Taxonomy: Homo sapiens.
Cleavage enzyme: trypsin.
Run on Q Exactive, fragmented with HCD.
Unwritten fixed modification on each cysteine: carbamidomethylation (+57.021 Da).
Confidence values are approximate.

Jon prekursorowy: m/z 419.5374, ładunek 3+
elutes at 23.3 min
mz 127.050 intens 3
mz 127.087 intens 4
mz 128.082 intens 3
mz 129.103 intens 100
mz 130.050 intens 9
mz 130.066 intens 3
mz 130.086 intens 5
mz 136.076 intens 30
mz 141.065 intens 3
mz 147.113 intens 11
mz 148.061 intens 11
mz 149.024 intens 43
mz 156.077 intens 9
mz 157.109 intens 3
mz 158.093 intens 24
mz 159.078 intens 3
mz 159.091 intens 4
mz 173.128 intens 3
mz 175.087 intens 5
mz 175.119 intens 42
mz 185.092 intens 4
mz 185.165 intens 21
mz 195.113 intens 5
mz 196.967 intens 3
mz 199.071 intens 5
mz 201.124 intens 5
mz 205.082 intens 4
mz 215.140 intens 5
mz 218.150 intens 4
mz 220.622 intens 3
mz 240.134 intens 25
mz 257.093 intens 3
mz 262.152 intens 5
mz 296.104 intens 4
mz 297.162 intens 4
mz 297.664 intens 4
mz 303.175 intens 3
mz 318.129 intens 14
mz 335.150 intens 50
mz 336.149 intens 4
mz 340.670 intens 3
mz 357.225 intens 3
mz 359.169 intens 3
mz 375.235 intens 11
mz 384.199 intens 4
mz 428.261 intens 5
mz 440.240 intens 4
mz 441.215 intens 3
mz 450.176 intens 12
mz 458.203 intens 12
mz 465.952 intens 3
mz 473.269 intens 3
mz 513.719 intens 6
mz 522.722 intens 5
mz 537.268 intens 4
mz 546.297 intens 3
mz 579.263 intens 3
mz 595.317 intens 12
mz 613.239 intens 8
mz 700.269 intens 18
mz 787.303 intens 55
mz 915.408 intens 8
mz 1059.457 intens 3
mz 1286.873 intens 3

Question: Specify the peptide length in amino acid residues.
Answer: It contains 10 residues.

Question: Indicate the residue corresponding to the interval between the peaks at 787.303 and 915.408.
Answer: The difference is 128.105, which corresponds to lysine (K), residue mass 128.095.

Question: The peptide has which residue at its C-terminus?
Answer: Arginine (R).

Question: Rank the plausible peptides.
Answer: VLEKSSYDCR, 99%

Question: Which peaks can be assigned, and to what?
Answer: 136.08 is immonium Y; 157.11 is y1-H2O; 158.09 is y1-NH3; 175.12 is y1; 185.17 is a2; 335.15 is y2; 450.18 is y3; 458.20 is y7²⁺; 513.72 is y8-H2O²⁺; 522.72 is y8²⁺; 579.26 is y9²⁺; 613.24 is y4; 700.27 is y5; 787.30 is y6; 915.41 is y7

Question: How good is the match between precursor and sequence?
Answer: Expected m/z 419.5362; deviation +2.9 ppm.